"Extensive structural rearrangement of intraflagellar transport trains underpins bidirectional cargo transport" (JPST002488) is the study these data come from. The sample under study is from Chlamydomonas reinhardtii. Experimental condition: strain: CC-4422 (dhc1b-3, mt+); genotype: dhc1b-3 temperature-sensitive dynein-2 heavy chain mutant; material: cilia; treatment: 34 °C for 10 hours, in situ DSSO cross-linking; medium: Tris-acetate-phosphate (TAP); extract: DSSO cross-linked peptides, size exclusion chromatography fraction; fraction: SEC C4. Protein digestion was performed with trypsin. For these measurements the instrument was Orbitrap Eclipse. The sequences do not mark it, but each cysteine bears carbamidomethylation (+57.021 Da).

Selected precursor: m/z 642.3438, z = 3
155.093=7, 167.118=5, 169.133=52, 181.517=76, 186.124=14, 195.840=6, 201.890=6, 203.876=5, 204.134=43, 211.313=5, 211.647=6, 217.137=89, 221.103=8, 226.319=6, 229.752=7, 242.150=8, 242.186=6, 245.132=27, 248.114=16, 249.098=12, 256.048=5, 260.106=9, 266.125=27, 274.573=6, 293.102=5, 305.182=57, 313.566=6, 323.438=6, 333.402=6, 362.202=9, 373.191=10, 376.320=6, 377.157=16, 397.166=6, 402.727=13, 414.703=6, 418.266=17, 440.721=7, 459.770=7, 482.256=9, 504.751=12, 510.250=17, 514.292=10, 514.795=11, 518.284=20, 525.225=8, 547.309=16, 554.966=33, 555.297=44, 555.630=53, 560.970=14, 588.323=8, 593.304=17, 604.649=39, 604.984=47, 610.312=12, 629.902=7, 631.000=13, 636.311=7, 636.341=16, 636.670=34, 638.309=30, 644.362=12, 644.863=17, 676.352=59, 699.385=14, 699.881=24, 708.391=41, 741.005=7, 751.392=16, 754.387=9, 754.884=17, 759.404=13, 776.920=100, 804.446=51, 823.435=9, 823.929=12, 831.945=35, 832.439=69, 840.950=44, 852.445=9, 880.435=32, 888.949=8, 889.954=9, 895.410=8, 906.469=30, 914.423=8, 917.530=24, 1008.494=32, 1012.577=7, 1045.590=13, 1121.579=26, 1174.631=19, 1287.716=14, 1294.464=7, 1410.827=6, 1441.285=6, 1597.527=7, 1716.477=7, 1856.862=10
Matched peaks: 204.134 = y(2) +GK; 305.182 = y(3) +T; 418.266 = y(4) +I; 547.309 = y(5) +E; 676.352 = y(6) +E; 804.446 = y(7) +K; 402.727 = y(7)++; 917.530 = y(8) +L; 1045.590 = y(9) +Q; 1174.631 = y(10) +E; 1287.716 = y(11) +I; 644.362 = y(11)++; 708.391 = y(12)++ +Q; 776.920 = y(13)++ +H; 518.284 = y(13)+++; 840.950 = y(14)++ +Q; 560.970 = y(14)+++; 906.469 = y(15)++ +M; 604.649 = y(15)+++; 245.132 = b(2) +IM; 373.191 = b(3) +Q; 510.250 = b(4) +H; 638.309 = b(5) +Q; 751.392 = b(6) +I; 880.435 = b(7) +E; 440.721 = b(7)++; 1008.494 = b(8) +Q; 504.751 = b(8)++; 1121.579 = b(9) +L; 754.387 = b(12)++ +KEE; 889.954 = b(15)++ +ITG; 186.124 = y(2)-H2O; 514.292 = y(9)-H2O++; 699.385 = y(12)-H2O++; 699.881 = y(12)-NH3++; 831.945 = y(14)-H2O++; 832.439 = y(14)-NH3++; 852.445 = b(14)-H2O++; 217.137 = a(2); 482.256 = a(4); 610.312 = a(5); 636.341 = parent-H2O+++; 636.670 = parent-NH3+++; 242.150 = internal QI; 242.186 = internal LK; 260.106 = internal MQ; 266.125 = internal QH; 397.166 = internal MQH; 525.225 = internal MQHQ; 514.795 = y(9)-H2O++ M+1; 604.984 = y(15)+++ M+1; 644.863 = y(11)++ M+1
Call: IMQHQIEQLKEEITGK
P(correct): 99%
Elemental formula: C83H141N23O27S
Theoretical neutral mass: 1924.0088 Da
Mass error: +0.4 ppm
Matched intensity: 69%
Bonds covered: 15 of 15
Residues whose order the peaks leave open: none